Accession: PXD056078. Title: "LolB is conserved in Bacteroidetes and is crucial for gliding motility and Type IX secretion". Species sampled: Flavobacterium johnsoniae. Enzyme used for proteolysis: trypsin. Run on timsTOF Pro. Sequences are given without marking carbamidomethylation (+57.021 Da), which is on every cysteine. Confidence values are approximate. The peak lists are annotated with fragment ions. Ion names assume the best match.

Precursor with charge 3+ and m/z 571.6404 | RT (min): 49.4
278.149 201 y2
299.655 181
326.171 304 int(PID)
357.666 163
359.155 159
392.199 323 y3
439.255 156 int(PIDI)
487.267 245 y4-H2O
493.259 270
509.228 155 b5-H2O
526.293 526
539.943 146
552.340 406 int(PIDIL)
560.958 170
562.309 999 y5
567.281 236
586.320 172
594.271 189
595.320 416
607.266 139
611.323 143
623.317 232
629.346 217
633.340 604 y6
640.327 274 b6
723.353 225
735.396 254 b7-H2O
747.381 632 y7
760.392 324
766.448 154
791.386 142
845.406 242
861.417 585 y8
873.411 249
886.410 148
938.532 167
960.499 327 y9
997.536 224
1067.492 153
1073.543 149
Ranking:
- NSPIDILVNNAGINMK - secure
PTMs: none
Chemical formula: C73H125N21O24S
Theoretical neutral mass: 1711.8927 Da
Error: +3.9 ppm
Share of listed intensity explained: 50%
Order not shown by the fragments: N1-I6, G12-I13, M15-K16